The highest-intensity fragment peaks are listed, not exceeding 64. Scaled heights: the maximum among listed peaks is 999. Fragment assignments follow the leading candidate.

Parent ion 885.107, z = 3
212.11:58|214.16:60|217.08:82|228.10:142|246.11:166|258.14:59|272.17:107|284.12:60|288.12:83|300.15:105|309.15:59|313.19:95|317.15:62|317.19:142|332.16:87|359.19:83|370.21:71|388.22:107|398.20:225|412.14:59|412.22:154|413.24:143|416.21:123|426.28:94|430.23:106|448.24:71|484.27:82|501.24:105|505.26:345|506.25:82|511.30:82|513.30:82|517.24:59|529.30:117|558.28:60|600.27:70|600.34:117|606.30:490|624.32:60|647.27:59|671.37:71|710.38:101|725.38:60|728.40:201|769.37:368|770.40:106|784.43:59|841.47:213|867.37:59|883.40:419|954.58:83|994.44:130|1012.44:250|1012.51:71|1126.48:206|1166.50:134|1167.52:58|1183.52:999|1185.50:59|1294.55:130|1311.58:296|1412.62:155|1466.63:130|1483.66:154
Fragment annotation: y3 = 317.19, y4 = 448.24, y5 = 505.26, y6 = 606.30, y7 = 769.37, y8 = 883.40, y9 = 1012.44, y10 = 1126.48, y11 = 1183.52, y12 = 1311.58, y13 = 1412.62, y14 = 1483.66, b3 = 258.14, b5 = 416.21, b6 = 529.30, b7 = 600.34, b8 = 728.40, b9 = 841.47, y9-H2O = 994.44, y11-NH3 = 1166.50, y12-NH3 = 1294.55, y14-NH3 = 1466.63, b5-H2O = 398.20, b6-H2O = 511.30, b8-H2O = 710.38, a5 = 388.22, int(SSA-H2O) = 228.10, int(SSA) = 246.11, int(SSAI) = 359.19
Possible sequences:
- AVSSAIAQLLSEATQGNENYTGMAAR (0.90)
Modified residues: none
Monoisotopic mass: 2652.2813 Da
Intensity explained: 69%
Bond coverage: 18 of 25
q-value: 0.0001
Protein match: Talin 1 (tln1, A0A8C7W056)
Protein positions: 1130-1155
Taxon: Oncorhynchus mykiss
Neutral mass: 2652.299 Da

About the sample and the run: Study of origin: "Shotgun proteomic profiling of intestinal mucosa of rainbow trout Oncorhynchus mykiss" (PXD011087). The biological material was derived from Oncorhynchus mykiss. Recorded for this sample: material: posterior intestinal mucosa; treatment: mock exposure (sterile tryptic soya broth); time: 3 days post exposure; extract: FASP tryptic digest. Cleaved with trypsin. Spectra were acquired on TripleTOF 5600.